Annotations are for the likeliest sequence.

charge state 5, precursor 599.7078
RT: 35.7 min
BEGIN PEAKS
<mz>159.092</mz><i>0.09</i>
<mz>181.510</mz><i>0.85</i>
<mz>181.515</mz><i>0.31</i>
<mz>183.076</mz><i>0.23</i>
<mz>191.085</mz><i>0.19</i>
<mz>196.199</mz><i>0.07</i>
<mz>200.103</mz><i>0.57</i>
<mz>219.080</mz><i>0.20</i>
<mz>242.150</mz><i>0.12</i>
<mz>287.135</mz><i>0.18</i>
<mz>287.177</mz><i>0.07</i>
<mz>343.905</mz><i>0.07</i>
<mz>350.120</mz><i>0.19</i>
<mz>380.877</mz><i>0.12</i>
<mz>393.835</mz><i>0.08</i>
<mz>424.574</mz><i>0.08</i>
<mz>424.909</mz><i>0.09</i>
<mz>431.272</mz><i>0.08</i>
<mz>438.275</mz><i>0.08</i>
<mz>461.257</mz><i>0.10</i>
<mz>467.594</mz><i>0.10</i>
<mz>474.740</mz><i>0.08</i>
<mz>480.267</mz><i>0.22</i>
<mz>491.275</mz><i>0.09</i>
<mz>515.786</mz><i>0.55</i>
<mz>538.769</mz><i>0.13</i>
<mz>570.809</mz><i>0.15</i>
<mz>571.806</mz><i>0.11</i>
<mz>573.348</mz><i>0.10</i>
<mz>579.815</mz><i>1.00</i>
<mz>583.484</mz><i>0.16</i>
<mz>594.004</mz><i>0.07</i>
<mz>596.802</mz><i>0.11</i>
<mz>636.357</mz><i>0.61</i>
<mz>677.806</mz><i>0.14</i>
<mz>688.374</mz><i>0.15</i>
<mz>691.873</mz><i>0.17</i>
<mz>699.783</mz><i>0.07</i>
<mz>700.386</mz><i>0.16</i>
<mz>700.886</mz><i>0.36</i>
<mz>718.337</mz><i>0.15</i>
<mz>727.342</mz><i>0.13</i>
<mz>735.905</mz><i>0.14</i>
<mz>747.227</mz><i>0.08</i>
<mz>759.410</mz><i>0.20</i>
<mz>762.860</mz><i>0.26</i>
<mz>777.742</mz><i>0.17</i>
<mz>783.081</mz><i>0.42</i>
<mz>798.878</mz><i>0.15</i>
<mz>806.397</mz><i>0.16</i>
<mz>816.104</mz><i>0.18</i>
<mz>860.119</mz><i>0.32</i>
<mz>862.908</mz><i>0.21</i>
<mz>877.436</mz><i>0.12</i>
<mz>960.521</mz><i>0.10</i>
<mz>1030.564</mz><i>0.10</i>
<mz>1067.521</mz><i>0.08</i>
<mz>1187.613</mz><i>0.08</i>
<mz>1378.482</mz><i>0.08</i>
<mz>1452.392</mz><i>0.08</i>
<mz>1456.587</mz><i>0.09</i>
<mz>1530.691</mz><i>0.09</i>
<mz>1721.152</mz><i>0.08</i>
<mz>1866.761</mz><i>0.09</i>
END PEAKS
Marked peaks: 431.272 [y4] | 573.348 [y6] | 287.177 [y6++] | 688.374 [y7] | 759.410 [y8] | 480.267 [y10++] | 1030.564 [y11] | 515.786 [y11++] | 579.815 [y12++] | 636.357 [y13++] | 424.574 [y13+++] | 700.386 [y14++] | 735.905 [y15++] | 783.081 [y24+++] | 816.104 [y25+++] | 200.103 [b2] | 287.135 [b3] | 677.806 [b13++] | 727.342 [b14++] | 762.860 [b15++] | 570.809 [y12-H2O++] | 691.873 [y14-NH3++] | 183.076 [b2-NH3] | 718.337 [b14-H2O++] | 191.085 [internal SM-CO] | 219.080 [internal SM] | 242.150 [internal QL] | 350.120 [internal SMM] | 424.909 [y13+++ isotope]
Match: AQSMMVPQAHAAMVAAQLQASLADAAGARK
Assignment confidence: almost certain, 99%
Alternative assignments: -
Mods: none
Mass error: +1.0 ppm
Explained intensity: 58%
Bonds covered: 16 of 29
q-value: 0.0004
Protein: Uncharacterized protein (CHLRE_02g142066v5, A0A2K3E4C8)
Position in protein: 155-184
Species: Chlamydomonas reinhardtii
Observed mass: 2993.503 Da

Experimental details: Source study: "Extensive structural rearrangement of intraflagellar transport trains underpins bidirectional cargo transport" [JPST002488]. Sample: Chlamydomonas reinhardtii. Conditions of this sample: strain: CC-4422 (dhc1b-3, mt+); genotype: dhc1b-3 temperature-sensitive dynein-2 heavy chain mutant; material: cilia; treatment: 34 °C for 10 hours, in situ DSSO cross-linking; medium: Tris-acetate-phosphate (TAP); extract: DSSO cross-linked peptides, size exclusion chromatography fraction; fraction: SEC A4. The enzyme used for digestion was trypsin. Instrument: Orbitrap Eclipse.